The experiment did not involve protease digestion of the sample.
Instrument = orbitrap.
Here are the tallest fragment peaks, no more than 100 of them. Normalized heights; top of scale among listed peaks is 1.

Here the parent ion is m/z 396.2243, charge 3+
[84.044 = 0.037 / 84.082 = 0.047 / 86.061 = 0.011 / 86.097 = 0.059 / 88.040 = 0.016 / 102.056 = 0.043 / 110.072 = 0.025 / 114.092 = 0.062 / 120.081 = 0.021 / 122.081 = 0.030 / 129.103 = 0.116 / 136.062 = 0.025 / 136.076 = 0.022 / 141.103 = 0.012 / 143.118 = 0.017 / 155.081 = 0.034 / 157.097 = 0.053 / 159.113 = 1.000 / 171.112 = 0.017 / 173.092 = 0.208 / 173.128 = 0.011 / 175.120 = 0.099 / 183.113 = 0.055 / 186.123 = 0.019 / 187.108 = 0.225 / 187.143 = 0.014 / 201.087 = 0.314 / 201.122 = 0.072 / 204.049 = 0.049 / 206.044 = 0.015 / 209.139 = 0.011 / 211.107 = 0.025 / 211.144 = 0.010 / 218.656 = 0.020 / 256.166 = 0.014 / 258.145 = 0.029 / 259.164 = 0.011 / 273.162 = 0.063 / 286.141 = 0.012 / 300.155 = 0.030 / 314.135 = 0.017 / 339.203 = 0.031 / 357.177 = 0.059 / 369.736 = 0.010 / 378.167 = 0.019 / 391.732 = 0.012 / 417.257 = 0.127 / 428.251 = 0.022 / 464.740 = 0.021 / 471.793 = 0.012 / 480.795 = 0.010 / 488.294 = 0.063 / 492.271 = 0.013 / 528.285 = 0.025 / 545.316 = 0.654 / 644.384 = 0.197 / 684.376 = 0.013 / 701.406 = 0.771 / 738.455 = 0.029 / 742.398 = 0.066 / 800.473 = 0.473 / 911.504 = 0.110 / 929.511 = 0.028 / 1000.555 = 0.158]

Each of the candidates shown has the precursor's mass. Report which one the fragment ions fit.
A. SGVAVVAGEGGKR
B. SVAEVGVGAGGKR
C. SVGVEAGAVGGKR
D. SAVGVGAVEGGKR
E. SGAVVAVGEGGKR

B: SVAEVGVGAGGKR. b and y ion matches: 2 for A, 12 for B, 5 for C, 4 for D and 2 for E.

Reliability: 99%
Peak annotations: 175.12 y1 | 417.26 y4 | 488.29 y5 | 545.32 y6 | 273.16 y6 2+ | 644.38 y7 | 701.41 y8 | 800.47 y9 | 929.51 y10 | 1000.56 y11 | 187.11 b2 | 258.15 b3 | 528.29 y6-NH3 | 684.38 y8-NH3 | 911.50 y10-H2O | 492.27 y11-NH3 2+ | 159.11 a2 | 129.10 VG-CO internal | 143.12 VA-CO internal | 157.10 VG internal | 171.11 VA internal | 173.09 AE-CO internal | 186.12 GK internal | 201.09 AE internal | 256.17 VGV internal | 286.14 EVG internal | 300.16 VAE internal | 357.18 AEVG internal | 84.04 Imm-E-H2O | 84.08 Imm-K-NH3 | 102.06 Imm-E